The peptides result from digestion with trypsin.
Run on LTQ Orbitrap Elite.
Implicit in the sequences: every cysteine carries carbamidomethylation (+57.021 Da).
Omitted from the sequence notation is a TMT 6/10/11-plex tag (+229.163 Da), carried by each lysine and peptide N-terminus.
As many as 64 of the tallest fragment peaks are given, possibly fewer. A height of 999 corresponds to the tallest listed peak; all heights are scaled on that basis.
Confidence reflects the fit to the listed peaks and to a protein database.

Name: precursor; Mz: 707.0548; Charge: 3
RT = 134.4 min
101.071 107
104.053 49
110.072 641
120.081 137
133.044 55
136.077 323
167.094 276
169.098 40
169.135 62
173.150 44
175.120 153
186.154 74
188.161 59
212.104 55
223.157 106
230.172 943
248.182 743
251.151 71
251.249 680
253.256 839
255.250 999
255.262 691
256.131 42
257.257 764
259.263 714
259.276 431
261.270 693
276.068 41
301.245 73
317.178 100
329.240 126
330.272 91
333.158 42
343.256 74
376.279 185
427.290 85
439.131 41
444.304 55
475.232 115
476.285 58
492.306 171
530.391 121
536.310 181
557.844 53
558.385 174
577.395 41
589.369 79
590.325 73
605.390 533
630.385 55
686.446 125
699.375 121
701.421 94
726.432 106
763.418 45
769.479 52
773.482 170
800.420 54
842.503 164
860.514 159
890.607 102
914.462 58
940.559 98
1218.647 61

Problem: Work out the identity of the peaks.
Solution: 376.28 (y1+), 536.31 (y2+), 699.38 (y3+), 800.42 (y4+), 914.46 (y5+), 329.24 (b1+), 492.31 (b2+), 605.39 (b3+), 773.48 (b5+), 860.51 (b6+), 842.50 (b6-H2O+), 301.25 (a1+), 577.40 (a3+), 104.05 (immonium M), 133.04 (immonium C(cam)), 136.08 (immonium Y), 230.17 (cleaved tag)

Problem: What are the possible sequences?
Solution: VYLPASVM[+15.9949]VNTYCK
Chance of being right: 99%

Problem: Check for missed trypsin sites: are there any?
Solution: No missed sites.

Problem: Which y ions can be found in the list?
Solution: y1, y2, y3, y4 and y5.